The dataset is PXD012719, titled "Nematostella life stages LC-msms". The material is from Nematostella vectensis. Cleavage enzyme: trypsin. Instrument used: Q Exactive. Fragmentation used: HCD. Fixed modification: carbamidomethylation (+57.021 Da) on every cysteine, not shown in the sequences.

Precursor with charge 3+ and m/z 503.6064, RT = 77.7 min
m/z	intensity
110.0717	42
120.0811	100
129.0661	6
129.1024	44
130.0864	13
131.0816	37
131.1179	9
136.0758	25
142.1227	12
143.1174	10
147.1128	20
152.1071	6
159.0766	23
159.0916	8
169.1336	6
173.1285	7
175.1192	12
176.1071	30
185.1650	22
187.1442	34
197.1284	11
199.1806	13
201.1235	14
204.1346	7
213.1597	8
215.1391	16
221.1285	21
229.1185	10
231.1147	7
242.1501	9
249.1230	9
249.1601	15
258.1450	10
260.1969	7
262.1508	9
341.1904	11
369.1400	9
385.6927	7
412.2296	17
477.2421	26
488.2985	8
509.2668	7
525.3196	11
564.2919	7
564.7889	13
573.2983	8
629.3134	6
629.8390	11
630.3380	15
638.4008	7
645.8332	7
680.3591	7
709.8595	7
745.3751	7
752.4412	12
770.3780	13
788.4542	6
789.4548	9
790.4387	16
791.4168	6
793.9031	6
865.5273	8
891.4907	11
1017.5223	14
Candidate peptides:
1) SAVEEQLNLIAHGK: high, 99%
Modifications: none | Calculated mass: 1507.7995 Da | Precursor mass error: -1.4 ppm | Bonds covered: 10 of 13 | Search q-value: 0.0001 | Protein match: DNA topoisomerase (NEMVEDRAFT_v1g182679, A7RW77) | Residues: 560-573 | Protein's organism: Nematostella vectensis
Peak annotations: 129.1024 [y1-H2O]; 110.0717 [imm. H]; 131.0816 [a2]; 159.0766 [b2]; 147.1128 [y1]; 412.2296 [y4]; 130.0864 [y1-NH3]; 752.4412 [y7]; 525.3196 [y5]; 341.1904 [y3]; 258.1450 [b3]; 865.5273 [y8]; 204.1346 [y2]; 638.4008 [y6]